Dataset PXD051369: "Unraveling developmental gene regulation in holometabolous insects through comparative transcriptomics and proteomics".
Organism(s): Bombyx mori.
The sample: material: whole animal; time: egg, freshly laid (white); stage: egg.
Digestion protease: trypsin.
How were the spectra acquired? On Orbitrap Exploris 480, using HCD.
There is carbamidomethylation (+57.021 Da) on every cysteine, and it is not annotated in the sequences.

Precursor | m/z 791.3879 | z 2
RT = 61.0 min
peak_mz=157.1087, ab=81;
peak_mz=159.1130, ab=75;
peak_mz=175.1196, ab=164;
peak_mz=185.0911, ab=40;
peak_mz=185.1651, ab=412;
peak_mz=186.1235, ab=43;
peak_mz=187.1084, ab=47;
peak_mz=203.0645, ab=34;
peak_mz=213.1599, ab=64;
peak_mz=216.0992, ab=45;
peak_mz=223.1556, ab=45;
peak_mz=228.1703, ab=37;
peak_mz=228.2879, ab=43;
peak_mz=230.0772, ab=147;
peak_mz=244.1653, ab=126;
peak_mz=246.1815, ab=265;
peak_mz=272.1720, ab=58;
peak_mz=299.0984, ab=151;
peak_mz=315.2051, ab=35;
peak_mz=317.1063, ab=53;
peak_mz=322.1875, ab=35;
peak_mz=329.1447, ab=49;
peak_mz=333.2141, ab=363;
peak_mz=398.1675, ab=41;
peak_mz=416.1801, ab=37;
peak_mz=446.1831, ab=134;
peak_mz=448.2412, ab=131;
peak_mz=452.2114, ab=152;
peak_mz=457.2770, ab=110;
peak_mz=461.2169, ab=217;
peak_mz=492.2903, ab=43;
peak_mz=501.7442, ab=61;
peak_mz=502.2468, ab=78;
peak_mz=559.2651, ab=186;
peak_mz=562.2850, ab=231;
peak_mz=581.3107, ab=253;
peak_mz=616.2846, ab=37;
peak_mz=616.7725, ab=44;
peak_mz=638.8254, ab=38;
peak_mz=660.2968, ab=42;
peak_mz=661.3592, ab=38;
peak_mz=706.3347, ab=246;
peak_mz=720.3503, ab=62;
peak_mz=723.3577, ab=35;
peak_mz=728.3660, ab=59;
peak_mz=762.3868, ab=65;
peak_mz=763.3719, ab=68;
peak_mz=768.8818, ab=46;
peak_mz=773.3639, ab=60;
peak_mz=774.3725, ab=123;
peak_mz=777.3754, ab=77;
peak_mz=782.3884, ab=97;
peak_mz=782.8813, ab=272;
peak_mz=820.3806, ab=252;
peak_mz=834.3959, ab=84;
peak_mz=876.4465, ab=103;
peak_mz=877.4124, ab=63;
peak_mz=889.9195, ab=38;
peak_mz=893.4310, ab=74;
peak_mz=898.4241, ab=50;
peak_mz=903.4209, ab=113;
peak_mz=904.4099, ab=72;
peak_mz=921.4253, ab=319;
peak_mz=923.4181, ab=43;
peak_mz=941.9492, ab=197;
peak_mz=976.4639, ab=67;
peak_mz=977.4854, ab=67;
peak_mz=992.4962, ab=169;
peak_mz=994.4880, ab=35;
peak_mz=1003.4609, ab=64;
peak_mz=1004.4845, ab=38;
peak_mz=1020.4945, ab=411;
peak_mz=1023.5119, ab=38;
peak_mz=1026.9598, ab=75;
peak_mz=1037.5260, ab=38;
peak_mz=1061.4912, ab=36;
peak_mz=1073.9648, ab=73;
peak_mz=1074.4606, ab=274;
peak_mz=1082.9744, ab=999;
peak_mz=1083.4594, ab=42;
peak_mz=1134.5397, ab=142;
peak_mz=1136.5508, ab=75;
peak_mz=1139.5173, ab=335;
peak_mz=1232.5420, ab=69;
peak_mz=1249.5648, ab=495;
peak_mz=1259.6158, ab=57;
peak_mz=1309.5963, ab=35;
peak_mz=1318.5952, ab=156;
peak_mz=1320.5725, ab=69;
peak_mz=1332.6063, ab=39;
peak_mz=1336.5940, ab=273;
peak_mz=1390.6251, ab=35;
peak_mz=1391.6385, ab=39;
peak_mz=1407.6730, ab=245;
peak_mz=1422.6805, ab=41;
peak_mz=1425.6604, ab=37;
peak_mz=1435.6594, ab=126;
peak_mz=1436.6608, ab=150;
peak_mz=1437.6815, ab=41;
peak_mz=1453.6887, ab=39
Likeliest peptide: RCELFNTVNDSVK - 99%
PTMs: only the fixed ones
Error: -0.3 ppm
Intensity explained: 54%
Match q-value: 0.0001
Order taken from the database: C2-E3
Peak identities: 159.1130 (internal SV-CO); 187.1084 (internal SV); 203.0645 (internal DS); 216.0992 (internal NT); 228.1703 (y2-H2O); 230.0772 (internal ND); 246.1815 (y2); 315.2051 (y3-H2O); 329.1447 (internal VND); 333.2141 (y3); 416.1801 (internal VNDS); 446.1831 (b3); 448.2412 (y4); 452.2114 (b7-H2O++); 461.2169 (b7++); 501.7442 (b8-H2O++); 559.2651 (b4); 562.2850 (y5); 616.2846 (b10-H2O++); 616.7725 (b10-NH3++); 660.2968 (b11-NH3++); 661.3592 (y6); 706.3347 (b5); 782.3884 (prec-H2O++); 782.8813 (prec-NH3++); 820.3806 (b6); 876.4465 (y8); 893.4310 (a7); 903.4209 (b7-H2O); 904.4099 (b7-NH3); 921.4253 (b7); 992.4962 (a8); 1003.4609 (b8-NH3); 1020.4945 (b8); 1023.5119 (y9); 1134.5397 (b9); 1232.5420 (b10-NH3); 1249.5648 (b10); 1318.5952 (b11-H2O); 1336.5940 (b11); 1407.6730 (y12-H2O); 1425.6604 (y12); 1435.6594 (b12); 1436.6608 (b12 iso1)